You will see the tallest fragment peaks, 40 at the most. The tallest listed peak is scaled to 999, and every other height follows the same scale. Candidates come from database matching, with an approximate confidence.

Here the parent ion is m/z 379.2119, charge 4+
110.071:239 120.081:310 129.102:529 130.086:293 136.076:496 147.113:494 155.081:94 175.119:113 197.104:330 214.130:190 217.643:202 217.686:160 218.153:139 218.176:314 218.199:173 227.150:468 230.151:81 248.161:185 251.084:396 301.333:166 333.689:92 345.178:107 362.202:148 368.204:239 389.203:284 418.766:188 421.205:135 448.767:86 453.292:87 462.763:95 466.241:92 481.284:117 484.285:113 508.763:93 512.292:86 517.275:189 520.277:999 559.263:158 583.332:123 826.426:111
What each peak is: {"y1+": 147.113, "y2+": 248.161, "y3+": 362.202, "y9++": 517.275, "b2+": 214.130, "b4+": 368.204, "b5+": 481.284, "b9++": 462.763, "b10++": 520.277, "y1-H2O+": 129.102, "y1-NH3+": 130.086, "y2-H2O+": 230.151, "y3-NH3+": 345.178, "y9-NH3++": 508.763, "b2-NH3+": 197.104, "a5+": 453.292}
Top hit: GRPGIVRGMDLNTK
Reliability: 99%
Mods: none | Chemical formula: C63H112N22O19S | Monoisotopic mass: 1512.8195 Da | Matched intensity: 47% | Bonds covered: 8 of 13 | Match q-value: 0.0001 | Observed mass: 1512.818 Da

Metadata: Sampled organism(s): Mus musculus. Conditions of this sample: strain: C57BL/10J; extract: SDS lysate, MED FASP LysC and trypsin digest. Protease used: trypsin. These are HCD spectra acquired on Q Exactive HF.